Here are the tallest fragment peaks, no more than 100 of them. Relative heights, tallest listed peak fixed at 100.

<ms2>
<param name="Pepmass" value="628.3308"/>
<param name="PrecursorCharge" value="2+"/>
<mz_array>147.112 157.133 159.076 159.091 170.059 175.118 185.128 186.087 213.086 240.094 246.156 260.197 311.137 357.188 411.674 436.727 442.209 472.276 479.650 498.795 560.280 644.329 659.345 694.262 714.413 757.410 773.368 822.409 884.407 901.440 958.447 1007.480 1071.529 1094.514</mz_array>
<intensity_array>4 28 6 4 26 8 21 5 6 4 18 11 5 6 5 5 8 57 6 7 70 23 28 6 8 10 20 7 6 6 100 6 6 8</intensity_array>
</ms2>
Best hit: ALIGQEGDPDLK (99%)
Modifications: none
Chemical formula: C54H90N14O20
Intensity explained: 54%
Bond coverage: 7 of 11
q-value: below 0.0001
Peak annotations: 958.447 [y9]; 472.276 [y4]; 157.133 [a2]; 644.329 [y6]; 185.128 [b2]; 773.368 [y7]; 260.197 [y2]; 442.209 [y8-H2O++]; 884.407 [y8-NH3]; 1071.529 [y10]; 213.086 [int. DP]; 186.087 [int. GQ]; 147.112 [y1]

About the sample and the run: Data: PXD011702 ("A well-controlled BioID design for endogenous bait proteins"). Sample organism: Homo sapiens. HCT116 cells, doxorubicin 1 µM and biotin 50 µM for 24 h, RIPA lysis, streptavidin bead enrichment of biotinylated proteins, on-bead trypsin digestion, label-free LC-MS/MS on Q Exactive (HCD). Conditions of this sample: strain: HCT116; material: cells; treatment: doxorubicin and biotin; dose: doxorubicin 1 µM; biotin 50 µM; time: 24 h; medium: McCoy's 5A with dialyzed FBS; extract: streptavidin enrichment of biotinylated proteins. Peptides were produced with trypsin as the protease. Instrument = Q Exactive. Note that fragments of known charge are reported as if singly charged.